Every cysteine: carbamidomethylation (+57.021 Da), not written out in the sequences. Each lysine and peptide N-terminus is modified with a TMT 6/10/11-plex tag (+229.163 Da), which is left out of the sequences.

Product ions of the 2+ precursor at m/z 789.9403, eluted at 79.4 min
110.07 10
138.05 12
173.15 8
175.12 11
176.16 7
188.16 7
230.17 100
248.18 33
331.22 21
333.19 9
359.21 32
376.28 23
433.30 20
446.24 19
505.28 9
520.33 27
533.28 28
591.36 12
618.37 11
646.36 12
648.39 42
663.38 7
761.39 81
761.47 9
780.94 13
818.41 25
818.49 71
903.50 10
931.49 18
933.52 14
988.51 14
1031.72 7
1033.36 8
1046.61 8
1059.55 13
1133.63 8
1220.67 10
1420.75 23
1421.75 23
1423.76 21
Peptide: ESSLDGLGASGK
Match confidence: very high, 99%
PTMs: only the fixed ones; Molecular formula: C61[13C]8H117N15[15N]2O24; Backbone bonds with an ion: 11 of 11; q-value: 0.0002; Source protein: RelA-associated inhibitor (Ppp1r13l, Q5I1X5); Position in protein: 289-300; Species: Mus musculus
Annotated peaks:
230.17,tag ion
331.22,a1
359.21,b1
376.28,y1
433.30,y2
446.24,b2
505.28,a3
520.33,y3
533.28,b3
591.36,y4
618.37,a4
646.36,b4
648.39,y5
761.39,b5
761.47,y6
780.94,precursor-18(2+)
818.41,b6
818.49,y7
903.50,a7
931.49,b7
933.52,y8
988.51,b8
1046.61,y9
1059.55,b9
1133.63,y10
1220.67,y11

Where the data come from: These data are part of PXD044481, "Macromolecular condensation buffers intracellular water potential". Source species: Mus musculus. Protein cleavage by trypsin. The instrument in this experiment was Q Exactive; ions were fragmented by HCD.